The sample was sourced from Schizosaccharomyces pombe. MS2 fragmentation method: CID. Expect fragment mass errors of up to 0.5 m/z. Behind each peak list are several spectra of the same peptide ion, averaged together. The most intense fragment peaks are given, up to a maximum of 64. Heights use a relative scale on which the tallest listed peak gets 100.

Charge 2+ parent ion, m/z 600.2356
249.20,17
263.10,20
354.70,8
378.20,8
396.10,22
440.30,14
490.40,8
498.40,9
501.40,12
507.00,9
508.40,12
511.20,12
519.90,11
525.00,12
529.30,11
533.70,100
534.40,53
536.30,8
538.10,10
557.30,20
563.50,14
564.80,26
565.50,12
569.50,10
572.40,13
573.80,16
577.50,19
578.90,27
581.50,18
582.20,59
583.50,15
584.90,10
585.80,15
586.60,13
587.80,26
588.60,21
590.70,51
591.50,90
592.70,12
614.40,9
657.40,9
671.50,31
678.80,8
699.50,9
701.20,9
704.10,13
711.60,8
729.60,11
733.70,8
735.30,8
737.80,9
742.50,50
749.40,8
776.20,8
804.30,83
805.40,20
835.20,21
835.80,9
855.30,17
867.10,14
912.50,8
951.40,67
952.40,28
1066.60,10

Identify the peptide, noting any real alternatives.
AFHDEGFFDD, probability 99%

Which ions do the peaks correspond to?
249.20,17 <y2>
263.10,20 <n/a>
354.70,8 <n/a>
378.20,8 <n/a>
396.10,22 <y3>
440.30,14 <n/a>
490.40,8 <n/a>
498.40,9 <n/a>
501.40,12 <n/a>
507.00,9 <n/a>
508.40,12 <n/a>
511.20,12 <n/a>
519.90,11 <n/a>
525.00,12 <n/a>
529.30,11 <n/a>
533.70,100 <b9(2+)>
534.40,53 <n/a>
536.30,8 <n/a>
538.10,10 <n/a>
557.30,20 <n/a>
563.50,14 <n/a>
564.80,26 <y9(2+)>
565.50,12 <n/a>
569.50,10 <n/a>
572.40,13 <n/a>
573.80,16 <n/a>
577.50,19 <n/a>
578.90,27 <n/a>
581.50,18 <n/a>
582.20,59 <b5-H2O>
583.50,15 <n/a>
584.90,10 <n/a>
585.80,15 <n/a>
586.60,13 <n/a>
587.80,26 <n/a>
588.60,21 <n/a>
590.70,51 <n/a>
591.50,90 <prec-H2O(2+)>
592.70,12 <n/a>
614.40,9 <n/a>
657.40,9 <b6>
671.50,31 <n/a>
678.80,8 <n/a>
699.50,9 <n/a>
701.20,9 <n/a>
704.10,13 <n/a>
711.60,8 <n/a>
729.60,11 <n/a>
733.70,8 <n/a>
735.30,8 <n/a>
737.80,9 <n/a>
742.50,50 <n/a>
749.40,8 <n/a>
776.20,8 <n/a>
804.30,83 <b7>
805.40,20 <b7 13C>
835.20,21 <n/a>
835.80,9 <n/a>
855.30,17 <n/a>
867.10,14 <n/a>
912.50,8 <n/a>
951.40,67 <b8>
952.40,28 <b8 13C>
1066.60,10 <b9>

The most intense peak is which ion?
The m/z 533.70 peak is b9(2+), meaning the first 9 residues (AFHDEGFFD), charge 2+.

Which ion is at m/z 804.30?
The peak at m/z 804.30 comes from b7, that is, the first 7 residues (AFHDEGF), charge 1+.

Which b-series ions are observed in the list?
b6, b7, b8 and b9.

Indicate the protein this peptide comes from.
SWIRM domain-containing protein laf1 (laf1, O13719), residues 288 to 297.